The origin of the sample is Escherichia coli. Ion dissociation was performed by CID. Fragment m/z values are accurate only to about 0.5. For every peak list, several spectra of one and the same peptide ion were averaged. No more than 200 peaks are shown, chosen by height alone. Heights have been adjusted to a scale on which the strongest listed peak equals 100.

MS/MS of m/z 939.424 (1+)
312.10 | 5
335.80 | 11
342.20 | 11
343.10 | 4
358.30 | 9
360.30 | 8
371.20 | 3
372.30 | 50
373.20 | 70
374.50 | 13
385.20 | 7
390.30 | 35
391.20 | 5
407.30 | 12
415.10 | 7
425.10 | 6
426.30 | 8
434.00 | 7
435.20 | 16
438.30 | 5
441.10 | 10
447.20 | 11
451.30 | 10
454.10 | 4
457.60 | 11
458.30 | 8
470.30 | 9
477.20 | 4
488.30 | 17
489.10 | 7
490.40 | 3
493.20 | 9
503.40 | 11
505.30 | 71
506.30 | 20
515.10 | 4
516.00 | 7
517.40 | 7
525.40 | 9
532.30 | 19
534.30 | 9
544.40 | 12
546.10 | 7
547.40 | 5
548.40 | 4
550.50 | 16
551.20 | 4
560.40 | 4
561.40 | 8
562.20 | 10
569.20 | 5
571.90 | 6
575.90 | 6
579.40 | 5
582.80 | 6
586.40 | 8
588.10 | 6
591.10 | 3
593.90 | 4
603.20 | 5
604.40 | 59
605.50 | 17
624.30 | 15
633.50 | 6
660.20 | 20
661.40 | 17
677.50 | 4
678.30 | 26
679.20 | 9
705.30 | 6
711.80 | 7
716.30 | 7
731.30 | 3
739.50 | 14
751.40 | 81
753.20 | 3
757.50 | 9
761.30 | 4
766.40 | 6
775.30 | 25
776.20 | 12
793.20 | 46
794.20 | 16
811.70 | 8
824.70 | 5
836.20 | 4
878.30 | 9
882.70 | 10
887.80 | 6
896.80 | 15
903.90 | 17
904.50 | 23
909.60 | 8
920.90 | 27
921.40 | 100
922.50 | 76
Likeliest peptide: GMFVDQDK
Reliability: very high, 99%
Alternatives: none close
Modifications: none
Molecular formula: C40H62N10O14S
Calculated monoisotopic mass: 938.4168 Da
Bond coverage: 6 of 7
Source protein: Galactose/methyl galactoside import ATP-binding protein MglA (mglA, P0AAG8)
Annotation: y3 = 390.30 | y4 = 505.30 | y5 = 604.40 | y6 = 751.40 | b4 = 435.20 | b6 = 678.30 | b7 = 793.20 | y3-NH3 = 373.20 | b5-H2O = 532.30 | b6-H2O = 660.20 | b7-H2O = 775.30 | a4 = 407.30 | precursor-H2O = 921.40 | y3 isotope = 391.20 | y4 isotope = 506.30 | y5 isotope = 605.50 | b6 isotope = 679.20 | b7-H2O isotope = 776.20 | b7 isotope = 794.20